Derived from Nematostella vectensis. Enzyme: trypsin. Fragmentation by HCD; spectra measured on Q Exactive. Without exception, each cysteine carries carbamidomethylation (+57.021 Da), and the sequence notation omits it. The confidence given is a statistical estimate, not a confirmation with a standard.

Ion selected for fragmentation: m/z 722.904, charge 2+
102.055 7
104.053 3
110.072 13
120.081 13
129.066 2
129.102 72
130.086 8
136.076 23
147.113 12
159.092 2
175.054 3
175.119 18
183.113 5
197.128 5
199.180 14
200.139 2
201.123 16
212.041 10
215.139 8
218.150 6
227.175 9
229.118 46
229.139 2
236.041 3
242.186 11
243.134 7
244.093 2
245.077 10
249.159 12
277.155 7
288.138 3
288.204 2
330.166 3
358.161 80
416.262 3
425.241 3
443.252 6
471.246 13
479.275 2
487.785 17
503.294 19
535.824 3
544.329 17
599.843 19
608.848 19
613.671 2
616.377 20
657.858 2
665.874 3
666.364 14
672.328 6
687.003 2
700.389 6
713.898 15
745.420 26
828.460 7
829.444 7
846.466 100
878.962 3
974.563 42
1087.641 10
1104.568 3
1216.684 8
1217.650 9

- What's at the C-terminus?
  Arginine, R.

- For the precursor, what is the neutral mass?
  1443.793 Da, where the mass equals 2 times (m/z − 1.00728).

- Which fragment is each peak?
  y1 +R (175.119); y2 +L (288.204); y3 +Q (416.262); y4 +S (503.294); y5 +L (616.377); y6 +E (745.420); y7 +T (846.466); y8 +K (974.563); y8^2+ (487.785); y9 +L (1087.641); y9^2+ (544.329); y10 +E (1216.684); y10^2+ (608.848); y11^2+ +D (666.364); b2 +LD (229.118); b3 +E (358.161); b4 +L (471.246); b6 +KT (700.389); y7-H2O (828.460); y8-NH3^2+ (479.275); y10-H2O^2+ (599.843); a2 (201.123); a3 (330.166); a4 (443.252); parent-H2O^2+ (713.898); int(EL-CO) (215.139); int(LK) (242.186); int(EL) (243.134); int(DE) (245.077); immonium E (102.055)

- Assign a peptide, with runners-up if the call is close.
  LDELKTELSQLR
P(correct): 0.99
Also possible: n/a

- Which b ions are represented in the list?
  b2, b3, b4 and b6.